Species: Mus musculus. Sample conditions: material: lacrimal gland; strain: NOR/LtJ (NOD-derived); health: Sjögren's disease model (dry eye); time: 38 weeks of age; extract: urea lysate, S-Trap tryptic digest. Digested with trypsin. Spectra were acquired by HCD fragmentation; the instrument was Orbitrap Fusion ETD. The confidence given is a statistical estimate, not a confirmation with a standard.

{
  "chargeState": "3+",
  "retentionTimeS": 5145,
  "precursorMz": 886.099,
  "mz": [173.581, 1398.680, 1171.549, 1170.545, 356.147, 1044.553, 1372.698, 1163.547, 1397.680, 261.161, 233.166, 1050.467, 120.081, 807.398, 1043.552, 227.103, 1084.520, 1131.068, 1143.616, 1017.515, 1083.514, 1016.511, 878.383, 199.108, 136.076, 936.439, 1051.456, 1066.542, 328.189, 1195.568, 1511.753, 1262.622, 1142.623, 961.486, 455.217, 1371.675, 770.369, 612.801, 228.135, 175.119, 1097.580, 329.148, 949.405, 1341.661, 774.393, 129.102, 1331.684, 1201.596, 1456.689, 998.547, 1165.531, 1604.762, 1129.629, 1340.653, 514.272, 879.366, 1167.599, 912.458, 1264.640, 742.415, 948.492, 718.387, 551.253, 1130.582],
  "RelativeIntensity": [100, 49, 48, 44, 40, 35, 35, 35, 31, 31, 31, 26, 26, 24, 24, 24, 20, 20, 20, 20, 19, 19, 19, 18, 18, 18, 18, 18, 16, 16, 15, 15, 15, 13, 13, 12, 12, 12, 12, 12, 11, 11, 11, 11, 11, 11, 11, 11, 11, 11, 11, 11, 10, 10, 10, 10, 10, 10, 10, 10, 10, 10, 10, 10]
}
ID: VAPEEVSEVIFGHVLTAGC[Methylthio]GQNPTR - 90%
Chemical formula: C114H182N32O37S2 | Monoisotopic mass: 2655.2785 Da | Explained intensity: 15% | Bond coverage: 9 of 24 | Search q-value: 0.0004 | Residues whose order the peaks leave open: V1-E4, E5-V6, S7-F11, G12-H13, G18-T24
Peak assignments: {"175.119": "y(1)", "878.383": "y(8)", "949.405": "y(9)", "1050.467": "y(10)", "1163.547": "y(11)", "1262.622": "y(12)", "1456.689": "y(14)", "1016.511": "y(19)++", "1130.582": "y(21)++", "120.081": "imm F"}
Apparently also in the isolation window: LFIGGLSFETTDDSLR (2+, m/z 885.95): b(2) 261.161, y(7) 807.398, y(8) 936.439, y(9) 1083.514, y(10) 1170.545, y(12) 1340.653, y(13) 1397.680